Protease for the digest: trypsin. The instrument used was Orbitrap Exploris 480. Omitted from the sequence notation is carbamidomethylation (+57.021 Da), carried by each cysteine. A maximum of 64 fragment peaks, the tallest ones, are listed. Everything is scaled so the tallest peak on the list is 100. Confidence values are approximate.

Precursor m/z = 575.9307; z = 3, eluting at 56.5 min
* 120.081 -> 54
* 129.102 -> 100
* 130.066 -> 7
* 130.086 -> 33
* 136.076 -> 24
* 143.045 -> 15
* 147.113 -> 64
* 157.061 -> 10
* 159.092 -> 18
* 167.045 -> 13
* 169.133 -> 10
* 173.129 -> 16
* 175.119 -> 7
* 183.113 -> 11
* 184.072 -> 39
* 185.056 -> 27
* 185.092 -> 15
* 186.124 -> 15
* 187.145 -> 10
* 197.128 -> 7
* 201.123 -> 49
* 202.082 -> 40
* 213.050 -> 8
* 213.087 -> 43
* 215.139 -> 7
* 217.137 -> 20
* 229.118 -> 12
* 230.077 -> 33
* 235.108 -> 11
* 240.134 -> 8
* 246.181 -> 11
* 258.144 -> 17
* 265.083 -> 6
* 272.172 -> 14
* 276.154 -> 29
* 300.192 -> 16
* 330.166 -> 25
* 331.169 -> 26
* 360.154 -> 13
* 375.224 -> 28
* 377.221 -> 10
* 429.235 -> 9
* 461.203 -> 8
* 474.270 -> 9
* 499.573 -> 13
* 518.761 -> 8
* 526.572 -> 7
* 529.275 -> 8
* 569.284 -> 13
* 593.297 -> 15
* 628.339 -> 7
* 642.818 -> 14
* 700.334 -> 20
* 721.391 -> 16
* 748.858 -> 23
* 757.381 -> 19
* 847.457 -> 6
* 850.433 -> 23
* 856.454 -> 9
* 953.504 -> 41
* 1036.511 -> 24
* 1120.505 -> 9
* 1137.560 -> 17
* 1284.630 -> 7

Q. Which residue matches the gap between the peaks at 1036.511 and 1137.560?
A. A residue mass of 101.048, that of threonine (T), matches the observed gap of 101.049.

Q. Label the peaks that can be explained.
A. y(1)-H2O 129.102 | y(1) 147.113 | immonium F 120.081 | a(2) 202.082 | b(2) 230.077 | y(1)-NH3 130.086 | y(8) 1036.511 | y(12)++ 748.858 | y(7) 850.433 | y(11)++ 700.334 | immonium W 159.092 | y(9) 1137.560 | y(6) 721.391 | y(5) 593.297 | y(10)++ 642.818 | y(12)+++ 499.573 | internal-PDF 360.154 | y(9)++ 569.284 | y(2) 246.181 | y(3) 377.221 | y(8)++ 518.761 | b(2)-NH3 213.050 | internal-PDFT 461.203 | y(10) 1284.630

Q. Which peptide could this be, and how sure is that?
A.
1. NDPDFTWEKTDMVK, probability 99%